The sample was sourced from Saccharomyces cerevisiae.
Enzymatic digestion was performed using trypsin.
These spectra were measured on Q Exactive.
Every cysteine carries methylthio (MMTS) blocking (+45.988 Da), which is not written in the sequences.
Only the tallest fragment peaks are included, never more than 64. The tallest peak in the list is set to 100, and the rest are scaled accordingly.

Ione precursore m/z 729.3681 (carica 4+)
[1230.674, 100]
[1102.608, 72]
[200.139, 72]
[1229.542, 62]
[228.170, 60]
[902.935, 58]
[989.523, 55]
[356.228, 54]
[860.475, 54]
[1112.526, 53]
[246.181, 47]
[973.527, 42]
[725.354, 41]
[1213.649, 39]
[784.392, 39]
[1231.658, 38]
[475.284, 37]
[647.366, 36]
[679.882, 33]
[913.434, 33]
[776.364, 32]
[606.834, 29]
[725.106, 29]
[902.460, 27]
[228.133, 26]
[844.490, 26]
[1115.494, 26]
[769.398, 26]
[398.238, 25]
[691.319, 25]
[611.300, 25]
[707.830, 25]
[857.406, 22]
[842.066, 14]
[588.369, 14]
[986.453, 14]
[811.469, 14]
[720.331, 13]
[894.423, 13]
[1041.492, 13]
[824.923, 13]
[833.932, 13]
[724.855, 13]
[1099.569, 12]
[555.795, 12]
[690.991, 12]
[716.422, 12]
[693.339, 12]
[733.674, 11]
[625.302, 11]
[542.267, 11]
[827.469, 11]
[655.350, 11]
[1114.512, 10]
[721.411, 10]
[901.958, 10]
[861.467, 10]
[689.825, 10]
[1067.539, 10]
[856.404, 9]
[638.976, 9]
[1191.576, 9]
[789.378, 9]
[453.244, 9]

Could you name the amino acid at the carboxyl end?
K (lysine).

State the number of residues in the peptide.
24 residues in total.

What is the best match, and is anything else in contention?
QRQELEEQAHQAQLDHEQQITQVK (confident)

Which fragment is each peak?
y2-H2O = 228.17; y2 = 246.18; y3-H2O = 356.23; y4 = 475.28; b4 = 542.27; y9++ = 555.80; y5 = 588.37; b10++ = 625.30; b5 = 655.35; b17+++ = 690.99; y6 = 716.42; precursor-NH3++++ = 725.11; precursor-NH3++++ isotope = 725.35; b18+++ = 733.67; y13++ = 769.40; b19+++ = 776.36; b6 = 784.39; y14-NH3++ = 824.92; y7-NH3 = 827.47; y7 = 844.49; b15-NH3++ = 894.42; y15++ = 901.96; b15++ = 902.94; b7 = 913.43; y8 = 973.53; b8 = 1041.49; b9 = 1112.53

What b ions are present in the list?
b4, b5, b6, b7, b8, b9, b10, b15, b17, b18 and b19.